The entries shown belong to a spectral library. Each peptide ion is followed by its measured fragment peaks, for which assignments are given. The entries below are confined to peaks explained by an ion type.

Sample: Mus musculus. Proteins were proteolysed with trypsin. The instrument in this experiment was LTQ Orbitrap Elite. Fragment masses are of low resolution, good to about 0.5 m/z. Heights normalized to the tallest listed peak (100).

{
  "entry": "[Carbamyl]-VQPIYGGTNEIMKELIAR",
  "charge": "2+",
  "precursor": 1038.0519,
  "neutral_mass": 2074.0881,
  "peaks": [[729.64, 9, "y6"], [860.83, 9, "y7"], [903.06, 100, "y16^2+"], [958.35, 20, "y17-H2O^2+"], [967.00, 16, "y17^2+"], [973.60, 22, "b9 or y8"], [1216.86, 5, "y10"], [1374.93, 10, "y12"], [1376.01, 7, "y12 iso1"], [1431.76, 25, "y13"], [1432.92, 19, "y13 iso1"], [1594.97, 11, "y14"], [1805.24, 18, "y16"]]
}
Estimated confidence: good, 85%